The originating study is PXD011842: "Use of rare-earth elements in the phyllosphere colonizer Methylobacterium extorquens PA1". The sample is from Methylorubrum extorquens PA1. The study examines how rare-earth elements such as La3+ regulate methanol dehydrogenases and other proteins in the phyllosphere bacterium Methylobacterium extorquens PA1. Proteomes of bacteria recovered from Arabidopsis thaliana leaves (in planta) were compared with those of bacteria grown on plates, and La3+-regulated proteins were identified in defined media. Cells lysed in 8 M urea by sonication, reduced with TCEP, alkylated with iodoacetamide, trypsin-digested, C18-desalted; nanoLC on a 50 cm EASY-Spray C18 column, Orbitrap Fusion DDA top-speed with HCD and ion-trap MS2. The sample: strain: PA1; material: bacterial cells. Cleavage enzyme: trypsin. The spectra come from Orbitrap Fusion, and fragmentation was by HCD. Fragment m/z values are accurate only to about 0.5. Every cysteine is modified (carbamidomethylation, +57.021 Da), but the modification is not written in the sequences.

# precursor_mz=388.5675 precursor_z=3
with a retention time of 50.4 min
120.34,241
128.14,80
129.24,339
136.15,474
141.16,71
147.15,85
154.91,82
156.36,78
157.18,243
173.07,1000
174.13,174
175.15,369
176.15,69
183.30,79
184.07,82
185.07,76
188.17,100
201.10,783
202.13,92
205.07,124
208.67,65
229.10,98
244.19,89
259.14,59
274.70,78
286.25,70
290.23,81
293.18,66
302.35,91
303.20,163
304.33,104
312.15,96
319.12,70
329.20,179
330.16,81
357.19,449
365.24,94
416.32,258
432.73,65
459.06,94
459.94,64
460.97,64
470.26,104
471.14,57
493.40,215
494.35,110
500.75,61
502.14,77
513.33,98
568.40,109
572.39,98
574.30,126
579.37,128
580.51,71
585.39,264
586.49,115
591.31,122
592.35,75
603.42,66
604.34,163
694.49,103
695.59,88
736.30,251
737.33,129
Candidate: RSLLDYLKR - 0.99
Chemical formula: C52H90N16O14
Bond coverage: 7 of 8
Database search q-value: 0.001
Source protein: Small ribosomal subunit protein uS15 (rpsO, A9W8P9)
Residues whose order the peaks leave open: R1-S2
Explained peaks: {"a1": 129.24, "imm. Y": 136.15, "y1": 175.15, "y3 2+": 208.67, "b2": 244.19, "y2-NH3": 286.25, "y4 2+": 290.23, "b5 2+": 293.18, "y2": 303.20, "a3": 329.20, "b3": 357.19, "y3": 416.32, "b4": 470.26, "y4": 579.37, "b5": 585.39, "b5 13C": 586.49, "y5": 694.49}